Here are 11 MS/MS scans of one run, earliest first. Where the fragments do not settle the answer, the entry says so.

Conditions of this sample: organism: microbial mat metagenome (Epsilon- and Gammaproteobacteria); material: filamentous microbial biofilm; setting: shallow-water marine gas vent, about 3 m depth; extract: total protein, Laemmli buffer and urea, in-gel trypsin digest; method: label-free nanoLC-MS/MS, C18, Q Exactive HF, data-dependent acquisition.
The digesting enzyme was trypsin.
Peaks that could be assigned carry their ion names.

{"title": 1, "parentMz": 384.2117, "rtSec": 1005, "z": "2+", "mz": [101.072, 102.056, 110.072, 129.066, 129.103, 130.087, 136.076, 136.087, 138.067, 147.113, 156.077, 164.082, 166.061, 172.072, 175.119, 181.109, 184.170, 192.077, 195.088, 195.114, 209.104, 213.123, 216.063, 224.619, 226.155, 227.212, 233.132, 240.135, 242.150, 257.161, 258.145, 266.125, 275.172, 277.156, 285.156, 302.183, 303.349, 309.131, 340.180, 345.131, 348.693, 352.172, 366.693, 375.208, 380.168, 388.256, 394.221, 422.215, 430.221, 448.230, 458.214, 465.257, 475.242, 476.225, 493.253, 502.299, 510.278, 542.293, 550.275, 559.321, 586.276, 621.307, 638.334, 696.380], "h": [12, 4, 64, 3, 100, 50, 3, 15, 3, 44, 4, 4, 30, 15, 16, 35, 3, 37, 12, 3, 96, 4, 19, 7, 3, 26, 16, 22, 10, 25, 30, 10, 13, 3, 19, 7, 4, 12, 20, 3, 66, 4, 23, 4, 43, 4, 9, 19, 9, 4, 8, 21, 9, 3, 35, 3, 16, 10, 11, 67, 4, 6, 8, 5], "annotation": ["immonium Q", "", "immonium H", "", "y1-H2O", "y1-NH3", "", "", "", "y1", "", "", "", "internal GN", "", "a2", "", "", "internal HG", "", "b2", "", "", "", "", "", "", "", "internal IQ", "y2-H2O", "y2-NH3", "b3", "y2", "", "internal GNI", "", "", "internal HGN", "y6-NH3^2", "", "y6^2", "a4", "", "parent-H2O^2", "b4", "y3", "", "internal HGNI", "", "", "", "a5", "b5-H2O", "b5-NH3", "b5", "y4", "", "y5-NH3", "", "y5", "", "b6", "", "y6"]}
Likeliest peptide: AHGNIQK
ID confidence: probable
Theoretical neutral mass: 766.4086 Da | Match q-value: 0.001 | Precursor neutral mass: 766.409 Da

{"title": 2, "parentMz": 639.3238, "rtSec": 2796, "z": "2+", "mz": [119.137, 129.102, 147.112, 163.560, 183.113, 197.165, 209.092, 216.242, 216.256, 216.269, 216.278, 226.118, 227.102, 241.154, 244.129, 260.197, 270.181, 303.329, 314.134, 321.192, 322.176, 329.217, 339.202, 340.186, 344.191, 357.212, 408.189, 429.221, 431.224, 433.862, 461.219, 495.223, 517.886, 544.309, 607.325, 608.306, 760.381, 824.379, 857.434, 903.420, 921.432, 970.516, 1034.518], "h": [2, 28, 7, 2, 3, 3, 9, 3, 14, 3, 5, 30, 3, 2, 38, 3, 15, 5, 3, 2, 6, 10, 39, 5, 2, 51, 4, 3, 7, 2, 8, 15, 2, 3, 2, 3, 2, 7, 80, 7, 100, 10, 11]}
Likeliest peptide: unidentified
Precursor neutral mass: 1276.633 Da

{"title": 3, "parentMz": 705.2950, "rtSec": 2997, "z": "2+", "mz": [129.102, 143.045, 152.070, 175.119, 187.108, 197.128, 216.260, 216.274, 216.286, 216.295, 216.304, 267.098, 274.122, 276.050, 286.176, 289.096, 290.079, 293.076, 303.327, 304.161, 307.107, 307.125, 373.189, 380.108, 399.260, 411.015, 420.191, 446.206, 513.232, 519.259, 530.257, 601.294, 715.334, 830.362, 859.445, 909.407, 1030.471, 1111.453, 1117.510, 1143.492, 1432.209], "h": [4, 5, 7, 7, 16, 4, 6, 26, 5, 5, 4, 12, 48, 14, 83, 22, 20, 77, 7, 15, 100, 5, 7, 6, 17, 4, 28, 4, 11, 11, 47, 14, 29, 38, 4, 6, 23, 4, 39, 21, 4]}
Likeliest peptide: unassigned
Precursor neutral mass: 1408.575 Da

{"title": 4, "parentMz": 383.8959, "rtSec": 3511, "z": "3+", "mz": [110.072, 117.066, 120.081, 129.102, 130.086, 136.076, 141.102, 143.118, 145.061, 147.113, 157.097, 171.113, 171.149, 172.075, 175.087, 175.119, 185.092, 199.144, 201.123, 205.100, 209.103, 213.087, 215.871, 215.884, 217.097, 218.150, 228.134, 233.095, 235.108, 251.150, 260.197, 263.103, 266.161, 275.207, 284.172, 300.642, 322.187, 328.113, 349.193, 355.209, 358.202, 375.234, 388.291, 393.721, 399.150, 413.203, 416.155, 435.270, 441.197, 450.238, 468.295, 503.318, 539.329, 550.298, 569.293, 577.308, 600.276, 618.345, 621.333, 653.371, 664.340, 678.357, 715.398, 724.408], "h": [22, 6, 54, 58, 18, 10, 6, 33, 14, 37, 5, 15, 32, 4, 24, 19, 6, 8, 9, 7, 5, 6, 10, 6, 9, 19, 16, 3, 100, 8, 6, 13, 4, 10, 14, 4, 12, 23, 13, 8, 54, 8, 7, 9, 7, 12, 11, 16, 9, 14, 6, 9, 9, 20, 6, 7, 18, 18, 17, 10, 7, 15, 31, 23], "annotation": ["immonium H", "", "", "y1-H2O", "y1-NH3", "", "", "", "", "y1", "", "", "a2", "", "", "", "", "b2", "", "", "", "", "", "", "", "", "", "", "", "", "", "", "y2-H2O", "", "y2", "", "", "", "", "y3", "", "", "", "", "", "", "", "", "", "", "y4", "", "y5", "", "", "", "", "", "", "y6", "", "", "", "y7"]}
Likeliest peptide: VVAGVANALAHK
ID confidence: confident
Theoretical neutral mass: 1148.6666 Da | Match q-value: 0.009 | Precursor neutral mass: 1148.666 Da

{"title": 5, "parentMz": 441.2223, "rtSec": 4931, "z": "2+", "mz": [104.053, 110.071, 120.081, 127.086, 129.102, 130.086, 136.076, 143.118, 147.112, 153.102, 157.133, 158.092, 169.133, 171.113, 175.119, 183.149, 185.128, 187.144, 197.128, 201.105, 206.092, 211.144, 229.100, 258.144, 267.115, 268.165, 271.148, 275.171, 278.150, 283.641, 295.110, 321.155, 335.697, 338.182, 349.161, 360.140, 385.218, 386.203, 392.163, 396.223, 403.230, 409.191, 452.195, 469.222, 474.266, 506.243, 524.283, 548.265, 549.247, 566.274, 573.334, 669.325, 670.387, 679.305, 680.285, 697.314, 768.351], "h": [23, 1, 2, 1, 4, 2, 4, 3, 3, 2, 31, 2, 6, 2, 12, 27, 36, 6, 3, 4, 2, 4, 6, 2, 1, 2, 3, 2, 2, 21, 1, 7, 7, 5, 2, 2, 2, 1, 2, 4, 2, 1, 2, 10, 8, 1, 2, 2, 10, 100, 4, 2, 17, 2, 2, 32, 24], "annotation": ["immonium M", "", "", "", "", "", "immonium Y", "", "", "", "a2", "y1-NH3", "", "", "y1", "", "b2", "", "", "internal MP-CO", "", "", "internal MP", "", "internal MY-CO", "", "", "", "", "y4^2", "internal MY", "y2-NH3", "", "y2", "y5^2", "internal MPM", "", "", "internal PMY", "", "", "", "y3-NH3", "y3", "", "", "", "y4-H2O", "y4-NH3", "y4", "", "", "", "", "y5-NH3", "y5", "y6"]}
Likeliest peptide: LAMPMYR
ID confidence: probable
Theoretical neutral mass: 880.4299 Da | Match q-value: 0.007 | Precursor neutral mass: 880.430 Da

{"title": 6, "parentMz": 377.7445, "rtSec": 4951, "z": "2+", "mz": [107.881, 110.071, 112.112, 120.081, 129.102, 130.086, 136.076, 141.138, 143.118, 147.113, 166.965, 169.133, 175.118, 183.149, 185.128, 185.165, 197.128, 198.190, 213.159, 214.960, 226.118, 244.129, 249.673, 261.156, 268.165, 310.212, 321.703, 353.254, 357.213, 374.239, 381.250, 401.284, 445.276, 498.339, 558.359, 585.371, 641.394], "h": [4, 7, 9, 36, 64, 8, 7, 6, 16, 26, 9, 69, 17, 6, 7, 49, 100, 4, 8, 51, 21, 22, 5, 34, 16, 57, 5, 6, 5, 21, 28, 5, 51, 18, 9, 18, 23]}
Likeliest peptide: no peptide assigned
Precursor neutral mass: 753.474 Da

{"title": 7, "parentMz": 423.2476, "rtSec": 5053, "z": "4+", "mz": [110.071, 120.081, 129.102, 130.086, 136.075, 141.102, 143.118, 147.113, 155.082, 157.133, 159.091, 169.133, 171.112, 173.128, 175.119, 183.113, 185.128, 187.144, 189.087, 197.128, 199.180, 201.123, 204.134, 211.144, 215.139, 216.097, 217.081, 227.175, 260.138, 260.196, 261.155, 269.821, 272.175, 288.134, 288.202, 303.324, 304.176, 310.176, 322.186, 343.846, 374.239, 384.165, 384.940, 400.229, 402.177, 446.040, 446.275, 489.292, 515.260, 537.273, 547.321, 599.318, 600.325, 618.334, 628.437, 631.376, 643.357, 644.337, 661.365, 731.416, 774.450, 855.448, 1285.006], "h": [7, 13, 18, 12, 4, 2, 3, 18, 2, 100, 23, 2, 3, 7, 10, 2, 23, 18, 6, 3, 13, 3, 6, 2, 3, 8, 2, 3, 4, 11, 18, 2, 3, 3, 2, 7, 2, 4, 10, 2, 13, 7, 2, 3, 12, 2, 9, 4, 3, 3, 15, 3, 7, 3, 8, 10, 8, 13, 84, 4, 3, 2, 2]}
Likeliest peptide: no reliable match
Precursor neutral mass: 1688.961 Da

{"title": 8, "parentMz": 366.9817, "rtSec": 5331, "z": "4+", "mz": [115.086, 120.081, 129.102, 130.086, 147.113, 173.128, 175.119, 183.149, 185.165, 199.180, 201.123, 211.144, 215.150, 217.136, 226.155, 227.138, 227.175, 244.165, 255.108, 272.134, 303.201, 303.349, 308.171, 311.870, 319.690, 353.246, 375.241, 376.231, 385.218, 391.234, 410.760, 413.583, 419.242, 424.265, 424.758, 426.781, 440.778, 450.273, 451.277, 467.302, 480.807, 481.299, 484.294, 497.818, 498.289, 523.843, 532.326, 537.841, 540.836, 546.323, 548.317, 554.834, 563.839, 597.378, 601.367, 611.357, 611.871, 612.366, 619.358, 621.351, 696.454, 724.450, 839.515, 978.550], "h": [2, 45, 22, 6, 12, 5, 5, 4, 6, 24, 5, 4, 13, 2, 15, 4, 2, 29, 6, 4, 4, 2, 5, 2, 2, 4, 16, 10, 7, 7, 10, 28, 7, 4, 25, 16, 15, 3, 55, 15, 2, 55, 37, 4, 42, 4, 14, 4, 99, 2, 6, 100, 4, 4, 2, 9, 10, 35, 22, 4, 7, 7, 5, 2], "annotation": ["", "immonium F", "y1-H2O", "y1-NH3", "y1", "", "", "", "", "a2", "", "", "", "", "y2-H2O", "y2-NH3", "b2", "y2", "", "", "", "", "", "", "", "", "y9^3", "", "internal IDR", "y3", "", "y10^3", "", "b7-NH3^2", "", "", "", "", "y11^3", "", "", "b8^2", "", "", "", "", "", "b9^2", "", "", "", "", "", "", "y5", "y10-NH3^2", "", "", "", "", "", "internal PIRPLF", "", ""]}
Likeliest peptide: LIDRPIRPLFPK
ID confidence: probable
Other candidates: LIDRPLRPLFPK - unlikely
Theoretical neutral mass: 1463.8977 Da | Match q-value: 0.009 | Precursor neutral mass: 1463.898 Da

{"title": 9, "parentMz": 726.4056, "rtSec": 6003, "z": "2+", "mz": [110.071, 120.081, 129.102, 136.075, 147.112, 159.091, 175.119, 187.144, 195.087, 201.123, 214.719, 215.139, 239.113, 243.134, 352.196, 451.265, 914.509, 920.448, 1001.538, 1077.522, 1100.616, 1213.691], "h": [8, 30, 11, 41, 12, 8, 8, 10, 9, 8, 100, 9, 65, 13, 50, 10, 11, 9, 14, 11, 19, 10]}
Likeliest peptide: unassigned
Precursor neutral mass: 1450.797 Da

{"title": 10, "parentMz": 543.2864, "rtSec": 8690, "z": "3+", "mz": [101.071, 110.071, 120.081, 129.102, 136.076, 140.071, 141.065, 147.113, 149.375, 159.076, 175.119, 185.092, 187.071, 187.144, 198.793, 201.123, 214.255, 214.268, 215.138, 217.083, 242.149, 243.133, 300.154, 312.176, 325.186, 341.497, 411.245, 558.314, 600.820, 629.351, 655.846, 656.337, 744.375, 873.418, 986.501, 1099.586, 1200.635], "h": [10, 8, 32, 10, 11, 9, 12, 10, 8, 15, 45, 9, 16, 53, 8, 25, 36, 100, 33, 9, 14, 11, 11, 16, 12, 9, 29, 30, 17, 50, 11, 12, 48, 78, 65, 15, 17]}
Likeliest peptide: no reliable match
Precursor neutral mass: 1626.837 Da

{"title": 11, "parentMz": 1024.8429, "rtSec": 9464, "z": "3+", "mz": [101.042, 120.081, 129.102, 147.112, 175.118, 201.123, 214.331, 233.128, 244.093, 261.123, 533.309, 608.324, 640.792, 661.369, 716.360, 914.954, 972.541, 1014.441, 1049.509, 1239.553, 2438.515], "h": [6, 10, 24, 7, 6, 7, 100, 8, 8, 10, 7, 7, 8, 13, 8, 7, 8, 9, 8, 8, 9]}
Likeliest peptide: no confident match
Precursor neutral mass: 3071.507 Da